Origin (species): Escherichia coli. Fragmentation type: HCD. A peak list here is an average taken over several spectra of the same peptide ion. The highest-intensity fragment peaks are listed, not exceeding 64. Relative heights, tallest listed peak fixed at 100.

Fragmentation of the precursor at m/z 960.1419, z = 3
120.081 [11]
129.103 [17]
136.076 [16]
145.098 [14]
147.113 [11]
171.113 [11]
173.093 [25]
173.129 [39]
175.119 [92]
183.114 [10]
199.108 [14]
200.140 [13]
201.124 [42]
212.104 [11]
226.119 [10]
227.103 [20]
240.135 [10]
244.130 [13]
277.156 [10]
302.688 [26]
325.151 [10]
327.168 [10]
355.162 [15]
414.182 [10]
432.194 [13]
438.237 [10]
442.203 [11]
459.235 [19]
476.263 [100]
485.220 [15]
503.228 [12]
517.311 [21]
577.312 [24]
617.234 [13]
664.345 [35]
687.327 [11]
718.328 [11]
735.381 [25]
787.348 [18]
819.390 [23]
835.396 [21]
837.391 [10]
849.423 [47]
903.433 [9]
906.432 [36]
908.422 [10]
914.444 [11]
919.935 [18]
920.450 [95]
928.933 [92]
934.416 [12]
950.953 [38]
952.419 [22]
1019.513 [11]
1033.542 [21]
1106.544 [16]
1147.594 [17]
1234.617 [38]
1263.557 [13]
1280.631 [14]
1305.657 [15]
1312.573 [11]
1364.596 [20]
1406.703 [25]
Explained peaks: y(1) at 175.119; y(4) at 476.263; y(5) at 577.312; y(6) at 664.345; y(7) at 735.381; y(8) at 849.423; y(9) at 920.450; y(10) at 1033.542; y(11) at 1147.594; y(12) at 1234.617; y(13) at 1305.657; y(14) at 1406.703; b(2) at 173.093; b(5) at 432.194; b(6) at 503.228; b(8) at 718.328; y(4)-NH3 at 459.235; y(9)-NH3 at 903.433; b(5)-H2O at 414.182; b(6)-H2O at 485.220; b(10)-H2O at 914.444; a(2) at 145.098; int AV at 171.113; int VT-CO at 173.129; int VT-H2O at 183.114; int TP at 199.108; int VT at 201.124; int NQQA at 442.203; Imm-F at 120.081
Call: TAMGAASQTLNQQAVTASNLANASTPGFR (prob. 99%)
Mods: none
Chemical formula: C119H196N38O43S
Backbone bonds with an ion: 16 of 28
Taxon: Escherichia coli